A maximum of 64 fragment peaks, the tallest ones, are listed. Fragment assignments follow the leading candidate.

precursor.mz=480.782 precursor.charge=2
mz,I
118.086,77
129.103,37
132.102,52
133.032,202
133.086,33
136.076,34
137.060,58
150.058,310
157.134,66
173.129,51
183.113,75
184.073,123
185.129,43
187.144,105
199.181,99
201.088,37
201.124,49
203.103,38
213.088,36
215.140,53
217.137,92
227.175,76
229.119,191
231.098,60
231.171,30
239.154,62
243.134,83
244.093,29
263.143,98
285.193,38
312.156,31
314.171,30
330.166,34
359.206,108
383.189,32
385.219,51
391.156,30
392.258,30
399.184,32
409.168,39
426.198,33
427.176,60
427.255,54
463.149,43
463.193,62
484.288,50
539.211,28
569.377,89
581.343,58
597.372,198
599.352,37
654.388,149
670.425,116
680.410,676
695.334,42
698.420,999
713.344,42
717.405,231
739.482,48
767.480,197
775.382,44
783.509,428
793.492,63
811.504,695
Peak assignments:
| m/z | ion |
|---|---|
| 698.420 | b6 |
| 811.504 | b7 |
| 680.410 | b6-H2O |
| 783.509 | a7 |
| 150.058 | y1 |
| 597.372 | b5 |
| 229.119 | b2 |
| 670.425 | a6 |
| 187.144 | internal-IT-CO |
| 263.143 | y2 |
| 569.377 | a5 |
| 793.492 | b7-H2O |
| 215.140 | internal-IT |
| 385.219 | b3 |
| 484.288 | b4 |
| 201.124 | a2 |
Proposed sequence: VERVITIM, probability 99%
Mods: none | Formula: C42H77N11O12S | Theoretical neutral mass: 959.5474 Da | Cleavages seen: 6 of 7 | Protein: Small ribosomal subunit protein uS13 (RPS18, P62269) | Residues: 64-71 | Protein's organism: Homo sapiens | Observed mass: 959.549 Da

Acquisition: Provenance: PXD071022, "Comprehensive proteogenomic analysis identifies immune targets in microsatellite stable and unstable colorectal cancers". Source organism: Homo sapiens. Sample conditions: material: primary tumor tissue (rectum); clinical group: rectum adenocarcinoma; extract: HLA class I peptides (W6/32 immunoprecipitation). Take into account that no protease digestion was applied to these peptides. The instrument was Orbitrap Ascend.